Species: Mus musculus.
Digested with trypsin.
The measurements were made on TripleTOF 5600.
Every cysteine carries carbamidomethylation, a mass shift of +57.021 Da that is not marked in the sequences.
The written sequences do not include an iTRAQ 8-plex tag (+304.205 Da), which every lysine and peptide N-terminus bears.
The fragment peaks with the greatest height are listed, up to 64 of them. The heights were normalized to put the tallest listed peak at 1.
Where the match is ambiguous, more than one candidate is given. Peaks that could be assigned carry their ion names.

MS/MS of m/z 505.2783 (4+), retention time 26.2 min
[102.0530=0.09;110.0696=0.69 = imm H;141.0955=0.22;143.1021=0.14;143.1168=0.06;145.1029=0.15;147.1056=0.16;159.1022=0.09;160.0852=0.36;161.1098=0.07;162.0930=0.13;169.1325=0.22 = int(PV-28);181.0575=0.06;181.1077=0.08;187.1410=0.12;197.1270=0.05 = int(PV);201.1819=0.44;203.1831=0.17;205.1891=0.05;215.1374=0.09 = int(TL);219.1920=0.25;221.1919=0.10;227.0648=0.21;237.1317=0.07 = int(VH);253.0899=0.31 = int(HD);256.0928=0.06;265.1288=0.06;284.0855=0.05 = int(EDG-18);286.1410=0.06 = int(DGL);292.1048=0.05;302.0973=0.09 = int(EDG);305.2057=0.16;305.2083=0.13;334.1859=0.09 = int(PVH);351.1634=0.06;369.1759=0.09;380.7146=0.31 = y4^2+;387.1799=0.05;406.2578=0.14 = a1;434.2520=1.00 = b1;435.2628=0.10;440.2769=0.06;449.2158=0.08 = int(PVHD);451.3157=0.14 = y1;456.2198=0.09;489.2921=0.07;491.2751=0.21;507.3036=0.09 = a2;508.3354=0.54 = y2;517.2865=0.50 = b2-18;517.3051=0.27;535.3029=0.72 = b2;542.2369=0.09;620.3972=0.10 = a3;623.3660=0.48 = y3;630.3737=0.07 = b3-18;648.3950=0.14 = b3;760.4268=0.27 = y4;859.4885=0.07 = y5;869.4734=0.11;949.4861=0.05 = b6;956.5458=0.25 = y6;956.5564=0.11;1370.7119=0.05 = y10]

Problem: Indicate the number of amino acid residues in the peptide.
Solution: Number of residues: 13.

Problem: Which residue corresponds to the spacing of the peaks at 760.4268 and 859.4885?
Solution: Spacing 99.0617 -> valine (V), residue mass 99.0684.

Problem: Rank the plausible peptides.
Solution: ETLEDGLPVHDGK (very strong)

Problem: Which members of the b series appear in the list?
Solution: b1, b2, b3 and b6.

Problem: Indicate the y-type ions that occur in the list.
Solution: y1, y2, y3, y4, y5, y6 and y10.

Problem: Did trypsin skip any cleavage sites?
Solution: No, none.

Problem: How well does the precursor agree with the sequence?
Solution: The calculated value is m/z 505.2808, and the resulting error is -5.0 ppm.